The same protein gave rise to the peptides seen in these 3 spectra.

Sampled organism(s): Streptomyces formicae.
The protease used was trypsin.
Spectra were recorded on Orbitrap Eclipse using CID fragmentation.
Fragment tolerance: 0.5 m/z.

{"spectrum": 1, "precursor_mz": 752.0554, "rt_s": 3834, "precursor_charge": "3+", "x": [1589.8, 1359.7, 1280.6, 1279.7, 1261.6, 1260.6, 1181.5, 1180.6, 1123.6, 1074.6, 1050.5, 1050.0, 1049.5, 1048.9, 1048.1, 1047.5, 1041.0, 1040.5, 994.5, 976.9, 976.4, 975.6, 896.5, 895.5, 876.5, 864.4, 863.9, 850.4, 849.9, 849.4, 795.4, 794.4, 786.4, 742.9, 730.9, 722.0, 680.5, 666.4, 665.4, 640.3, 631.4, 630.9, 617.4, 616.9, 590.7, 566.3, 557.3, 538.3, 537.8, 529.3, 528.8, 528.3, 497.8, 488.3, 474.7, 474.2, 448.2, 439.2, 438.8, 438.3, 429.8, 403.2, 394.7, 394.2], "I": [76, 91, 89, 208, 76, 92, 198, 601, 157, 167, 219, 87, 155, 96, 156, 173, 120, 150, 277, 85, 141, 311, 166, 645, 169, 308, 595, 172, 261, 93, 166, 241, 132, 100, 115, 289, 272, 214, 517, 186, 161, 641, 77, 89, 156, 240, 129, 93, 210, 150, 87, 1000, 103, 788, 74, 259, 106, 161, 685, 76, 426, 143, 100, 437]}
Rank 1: [TMTpro]-HDFTAVVGEVTEHPQQR
ID confidence: 0.99
Fragment ions: 403.2: b4++ | 438.8: b5++ | 448.2: y7++ | 488.3: b6++ | 497.8: y8++ | 528.3: y4 | 537.8: b7++ | 557.3: b2 | 566.3: b8++ | 590.7: y10++ | 630.9: b9++ | 640.3: y11++ | 665.4: y5 | 666.4: y5 iso1 | 680.5: b10++ | 722.0: b11-H2O++ | 730.9: b11++ | 786.4: b12-H2O++ | 794.4: y6 | 849.9: y15++ | 863.9: b13++ | 876.5: b5 | 895.5: y7 | 896.5: y7 iso1 | 975.6: b6 | 976.4: b6 iso1 | 976.9: b15++ | 994.5: y8 | 1040.5: b16++ | 1074.6: b7 | 1123.6: y9 | 1180.6: y10 | 1181.5: y10 iso1 | 1260.6: b9 | 1279.7: y11 | 1280.6: y11 iso1 | 1359.7: b10 | 1589.8: b12

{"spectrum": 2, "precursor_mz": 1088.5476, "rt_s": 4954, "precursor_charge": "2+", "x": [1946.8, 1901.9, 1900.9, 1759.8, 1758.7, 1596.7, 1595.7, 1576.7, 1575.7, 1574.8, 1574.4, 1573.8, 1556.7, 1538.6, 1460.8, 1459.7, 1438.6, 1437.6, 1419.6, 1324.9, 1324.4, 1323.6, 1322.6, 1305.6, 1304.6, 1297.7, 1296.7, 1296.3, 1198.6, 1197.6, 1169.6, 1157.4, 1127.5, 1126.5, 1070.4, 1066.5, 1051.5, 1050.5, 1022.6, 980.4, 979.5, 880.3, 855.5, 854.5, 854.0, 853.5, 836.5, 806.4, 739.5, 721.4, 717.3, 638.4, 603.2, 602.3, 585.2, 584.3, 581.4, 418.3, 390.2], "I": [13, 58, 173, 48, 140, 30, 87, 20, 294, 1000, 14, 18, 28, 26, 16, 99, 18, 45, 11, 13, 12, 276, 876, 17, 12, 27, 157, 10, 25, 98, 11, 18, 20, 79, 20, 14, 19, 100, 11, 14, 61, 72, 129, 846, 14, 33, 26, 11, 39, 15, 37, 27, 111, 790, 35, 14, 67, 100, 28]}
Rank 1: [TMTpro]-LYGTDPVFVYDPNDTR
ID confidence: 0.99
Fragment ions: 390.2: a1 | 418.3: b1 | 581.4: b2 | 585.2: y5-NH3 | 602.3: y5 | 603.2: y5 iso1 | 638.4: b3 | 717.3: y6 | 721.4: b4-H2O | 739.5: b4 | 836.5: b5-H2O | 854.5: b5 | 855.5: b5 iso1 | 880.3: y7 | 979.5: y8 | 980.4: y8 iso1 | 1050.5: b7 | 1051.5: b7 iso1 | 1126.5: y9 | 1127.5: y9 iso1 | 1197.6: b8 | 1198.6: b8 iso1 | 1296.7: b9 | 1297.7: b9 iso1 | 1304.6: y11-H2O | 1322.6: y11 | 1323.6: y11 iso1 | 1419.6: y12-H2O | 1437.6: y12 | 1438.6: y12 iso1 | 1459.7: b10 | 1460.8: b10 iso1 | 1538.6: y13 | 1556.7: b11-H2O | 1574.8: b11 | 1575.7: b11 iso1 | 1595.7: y14 | 1596.7: y14 iso1 | 1758.7: y15 | 1759.8: y15 iso1 | 1900.9: b14 | 1901.9: b14 iso1

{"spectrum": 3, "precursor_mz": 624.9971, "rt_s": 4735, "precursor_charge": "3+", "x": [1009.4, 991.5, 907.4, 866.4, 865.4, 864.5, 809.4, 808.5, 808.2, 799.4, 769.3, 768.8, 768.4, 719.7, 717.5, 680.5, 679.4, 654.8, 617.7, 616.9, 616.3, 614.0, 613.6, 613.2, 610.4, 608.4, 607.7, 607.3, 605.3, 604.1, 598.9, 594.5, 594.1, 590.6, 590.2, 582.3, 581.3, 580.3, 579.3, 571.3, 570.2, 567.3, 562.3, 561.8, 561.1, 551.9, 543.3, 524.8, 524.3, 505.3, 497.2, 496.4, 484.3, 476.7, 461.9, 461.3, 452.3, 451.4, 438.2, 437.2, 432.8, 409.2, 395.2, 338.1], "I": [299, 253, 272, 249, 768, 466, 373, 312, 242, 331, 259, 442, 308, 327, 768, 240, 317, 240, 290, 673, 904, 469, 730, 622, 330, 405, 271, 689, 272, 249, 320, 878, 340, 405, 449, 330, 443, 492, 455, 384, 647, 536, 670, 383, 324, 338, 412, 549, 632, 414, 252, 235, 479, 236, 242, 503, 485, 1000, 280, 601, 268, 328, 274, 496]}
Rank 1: [TMTpro]-VAELFGSGGQGEVYR
ID confidence: 0.99
Fragment ions: 338.1: y2 | 437.2: y3 | 476.7: y9++ | 505.3: y10++ or b7++ | 562.3: b9++ | 605.3: y5-H2O | 654.8: b11++ | 717.5: b4 | 768.4: b13++ | 864.5: b5 | 865.4: y8 | 866.4: y8 iso1 | 991.5: y10-H2O | 1009.4: y10

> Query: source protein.
Kinase protein (KY5_6289, A0A291QIF5).

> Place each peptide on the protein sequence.
VAELFGSGGQGEVYR (22-36), LYGTDPVFVYDPNDTR (241-256), HDFTAVVGEVTEHPQQR (382-398).

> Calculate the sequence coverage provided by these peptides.
48 of 449 residues (11%).